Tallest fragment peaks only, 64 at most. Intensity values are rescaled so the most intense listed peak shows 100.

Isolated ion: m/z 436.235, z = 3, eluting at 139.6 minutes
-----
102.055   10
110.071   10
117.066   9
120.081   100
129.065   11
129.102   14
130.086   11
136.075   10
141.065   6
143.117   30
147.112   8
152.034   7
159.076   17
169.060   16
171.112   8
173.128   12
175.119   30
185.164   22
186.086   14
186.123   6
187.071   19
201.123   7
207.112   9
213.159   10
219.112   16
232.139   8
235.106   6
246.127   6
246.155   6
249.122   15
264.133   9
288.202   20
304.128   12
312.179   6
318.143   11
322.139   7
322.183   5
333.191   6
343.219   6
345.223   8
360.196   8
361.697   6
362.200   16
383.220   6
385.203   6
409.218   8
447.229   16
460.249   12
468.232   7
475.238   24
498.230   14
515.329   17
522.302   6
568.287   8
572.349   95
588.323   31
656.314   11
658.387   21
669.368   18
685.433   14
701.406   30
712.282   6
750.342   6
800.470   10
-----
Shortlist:
  GQSSFVILYHR: 99%
Modifications: none
Chemical formula: C60H91N17O16
Calculated monoisotopic mass: 1305.6830 Da
Matched intensity: 32%
Bonds covered: 7 of 10
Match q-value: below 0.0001
Precursor neutral mass: 1305.683 Da
Stretches of unproven order: G1-Q2, S3-F5
Matched peaks:
110.071 imm H
120.081 imm F
136.075 imm Y
169.060 b2-NH3
175.119 y1
186.086 b2
304.128 int SSF-H2O
312.179 y2
322.139 int SSF
475.238 y3
588.323 y4
701.406 y5
800.470 y6
Looks chimeric with: DAIGGLIGR (2+), giving b2 187.071, y2 232.139, y3 345.223, y5 515.329, y6 572.349, y7 685.433

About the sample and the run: Protease used: trypsin. Note that the data were acquired on Q Exactive with HCD fragmentation.